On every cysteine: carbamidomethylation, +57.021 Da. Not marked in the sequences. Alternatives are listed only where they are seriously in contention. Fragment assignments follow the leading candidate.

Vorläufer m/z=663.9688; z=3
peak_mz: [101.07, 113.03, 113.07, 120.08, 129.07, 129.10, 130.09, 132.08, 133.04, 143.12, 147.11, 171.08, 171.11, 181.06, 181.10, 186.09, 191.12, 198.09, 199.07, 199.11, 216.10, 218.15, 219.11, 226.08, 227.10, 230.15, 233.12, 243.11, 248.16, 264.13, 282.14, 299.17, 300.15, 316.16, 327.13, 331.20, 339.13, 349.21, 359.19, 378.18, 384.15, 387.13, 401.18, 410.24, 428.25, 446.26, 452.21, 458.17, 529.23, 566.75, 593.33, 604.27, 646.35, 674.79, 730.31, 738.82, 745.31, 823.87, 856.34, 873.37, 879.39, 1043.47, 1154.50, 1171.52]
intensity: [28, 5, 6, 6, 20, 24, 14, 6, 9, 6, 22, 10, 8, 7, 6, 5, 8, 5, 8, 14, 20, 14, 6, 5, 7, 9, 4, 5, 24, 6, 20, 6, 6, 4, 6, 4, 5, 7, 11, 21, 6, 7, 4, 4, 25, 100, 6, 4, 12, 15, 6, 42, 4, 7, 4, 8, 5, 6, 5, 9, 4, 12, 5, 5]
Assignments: y5 at 604.27; Q immonium at 101.07; y1-H2O at 129.10; y1 at 147.11; y3 at 378.18; b2 at 216.10; y9²⁺ at 566.75; y1-NH3 at 130.09; y2 at 218.15; internal-DQRE at 529.23; C(cam) immonium at 133.04; b2-NH3 at 199.07; y12²⁺ at 738.82; y11²⁺ at 674.79; internal-PEC at 387.13; b3-NH3 at 327.13; y14²⁺ at 823.87; internal-QGL at 299.17; b4-NH3 at 384.15; b2-H2O at 198.09; internal-PECA at 458.17; b4 at 401.18; y12-NH3²⁺ at 730.31; y15-NH3²⁺ at 879.39; a3 at 316.16
Sequences that fit: {"TNQGLQTDQREDPECAK": "confident, 99%"}
Chemical formula: C78H128N26O33S
Theoretical neutral mass: 1988.8858 Da
From protein: Complement C3 (C3, P01026)
Protein positions: 647-663
Neutral mass: 1988.885 Da

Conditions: Material from Rattus norvegicus was analysed. The sample: method: nanoLC-MS/MS, data-dependent acquisition, label-free. The digest was prepared with trypsin.